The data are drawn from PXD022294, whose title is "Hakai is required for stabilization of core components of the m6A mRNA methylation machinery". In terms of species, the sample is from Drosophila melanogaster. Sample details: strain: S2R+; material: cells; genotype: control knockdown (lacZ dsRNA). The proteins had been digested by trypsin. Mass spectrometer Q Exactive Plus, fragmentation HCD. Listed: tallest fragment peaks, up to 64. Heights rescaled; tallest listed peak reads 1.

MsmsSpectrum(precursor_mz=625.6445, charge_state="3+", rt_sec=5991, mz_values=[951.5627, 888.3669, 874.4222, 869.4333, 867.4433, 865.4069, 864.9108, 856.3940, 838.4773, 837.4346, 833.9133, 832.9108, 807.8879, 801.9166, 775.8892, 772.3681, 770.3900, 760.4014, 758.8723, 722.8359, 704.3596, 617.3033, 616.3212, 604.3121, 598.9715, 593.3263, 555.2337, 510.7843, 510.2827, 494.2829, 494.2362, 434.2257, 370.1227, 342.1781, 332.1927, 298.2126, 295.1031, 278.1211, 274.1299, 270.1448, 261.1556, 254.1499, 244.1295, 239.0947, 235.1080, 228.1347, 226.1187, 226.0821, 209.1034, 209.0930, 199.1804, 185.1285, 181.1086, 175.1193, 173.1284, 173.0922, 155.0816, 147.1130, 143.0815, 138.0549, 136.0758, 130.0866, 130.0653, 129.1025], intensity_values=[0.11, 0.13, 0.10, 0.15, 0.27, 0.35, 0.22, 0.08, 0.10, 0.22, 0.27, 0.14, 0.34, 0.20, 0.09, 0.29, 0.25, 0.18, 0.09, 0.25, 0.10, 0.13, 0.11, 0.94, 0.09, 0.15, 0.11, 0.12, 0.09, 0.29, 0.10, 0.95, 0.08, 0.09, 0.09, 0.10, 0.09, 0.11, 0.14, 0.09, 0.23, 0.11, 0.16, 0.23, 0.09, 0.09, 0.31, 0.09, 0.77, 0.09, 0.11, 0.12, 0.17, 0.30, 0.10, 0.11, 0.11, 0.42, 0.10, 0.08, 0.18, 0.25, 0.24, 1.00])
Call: HAM(ox)QAFADSLRAEVANK
Confidence: 0.99
Could also be: n/a
Modifications: oxidation on M3 | Theoretical neutral mass: 1873.9105 Da | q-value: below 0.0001 | Species: Drosophila melanogaster | Precursor neutral mass: 1873.912 Da | Residues the ladder does not order: Q4-A5, F6-D8, S9-E13
Marked peaks: y1 at 147.1130 | y2 at 261.1556 | y3 at 332.1927 | y9^2+ at 494.2829 | y14^2+ at 760.4014 | y15^2+ at 833.9133 | y16^2+ at 869.4333 | b2 at 209.1034 | b5 at 555.2337 | b5^2+ at 278.1211 | b8 at 888.3669 | b13^2+ at 722.8359 | b14^2+ at 772.3681 | b15^2+ at 807.8879 | b16^2+ at 864.9108 | y1-H2O at 129.1025 | y1-NH3 at 130.0866 | y2-NH3 at 244.1295 | y15-CH4SO^2+ at 801.9166 | y16-CH4SO^2+ at 837.4346 | b16-NH3^2+ at 856.3940 | a2 at 181.1086 | p-CH4SO^3+ at 604.3121 | b16^2+ M+1 at 865.4069